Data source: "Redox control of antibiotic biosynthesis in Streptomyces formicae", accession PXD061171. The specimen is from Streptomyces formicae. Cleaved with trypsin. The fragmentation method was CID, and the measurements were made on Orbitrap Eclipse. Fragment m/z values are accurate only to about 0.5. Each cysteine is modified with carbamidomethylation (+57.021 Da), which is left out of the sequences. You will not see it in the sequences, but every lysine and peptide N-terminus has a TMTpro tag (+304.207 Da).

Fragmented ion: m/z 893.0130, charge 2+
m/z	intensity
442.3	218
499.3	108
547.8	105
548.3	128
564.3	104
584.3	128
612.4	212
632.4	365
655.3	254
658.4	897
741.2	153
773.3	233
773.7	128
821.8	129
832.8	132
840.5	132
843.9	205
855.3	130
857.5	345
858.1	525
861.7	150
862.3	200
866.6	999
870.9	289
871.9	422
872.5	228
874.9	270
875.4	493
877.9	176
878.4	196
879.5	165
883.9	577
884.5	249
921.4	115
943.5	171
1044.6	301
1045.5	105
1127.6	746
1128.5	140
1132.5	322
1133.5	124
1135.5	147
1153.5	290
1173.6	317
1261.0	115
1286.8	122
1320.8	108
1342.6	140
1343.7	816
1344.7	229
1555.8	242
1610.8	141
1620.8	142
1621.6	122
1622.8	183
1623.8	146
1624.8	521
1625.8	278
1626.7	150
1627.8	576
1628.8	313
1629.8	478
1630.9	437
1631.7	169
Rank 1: HGIETAVDVTLLGR (99%)
Monoisotopic mass: 1784.0117 Da
Share of listed intensity explained: 34%
Bonds covered: 9 of 13
Residues the ladder does not order: V9-G13
Fragment matches:
442.3	218	b1
499.3	108	b2
547.8	105	unassigned
548.3	128	unassigned
564.3	104	b8^2
584.3	128	a3
612.4	212	b3
632.4	365	unassigned
655.3	254	unassigned
658.4	897	y6
741.2	153	unassigned
773.3	233	y7
773.7	128	unassigned
821.8	129	unassigned
832.8	132	unassigned
840.5	132	unassigned
843.9	205	unassigned
855.3	130	unassigned
857.5	345	unassigned
858.1	525	unassigned
861.7	150	unassigned
862.3	200	unassigned
866.6	999	unassigned
870.9	289	unassigned
871.9	422	unassigned
872.5	228	y8
874.9	270	unassigned
875.4	493	unassigned
877.9	176	unassigned
878.4	196	unassigned
879.5	165	unassigned
883.9	577	precursor-H2O^2
884.5	249	unassigned
921.4	115	unassigned
943.5	171	y9
1044.6	301	y10
1045.5	105	y10 13C
1127.6	746	b8
1128.5	140	b8 13C
1132.5	322	unassigned
1133.5	124	unassigned
1135.5	147	unassigned
1153.5	290	unassigned
1173.6	317	y11
1261.0	115	unassigned
1286.8	122	y12
1320.8	108	unassigned
1342.6	140	unassigned
1343.7	816	y13
1344.7	229	y13 13C
1555.8	242	unassigned
1610.8	141	b13
1620.8	142	unassigned
1621.6	122	unassigned
1622.8	183	unassigned
1623.8	146	unassigned
1624.8	521	unassigned
1625.8	278	unassigned
1626.7	150	unassigned
1627.8	576	unassigned
1628.8	313	unassigned
1629.8	478	unassigned
1630.9	437	unassigned
1631.7	169	unassigned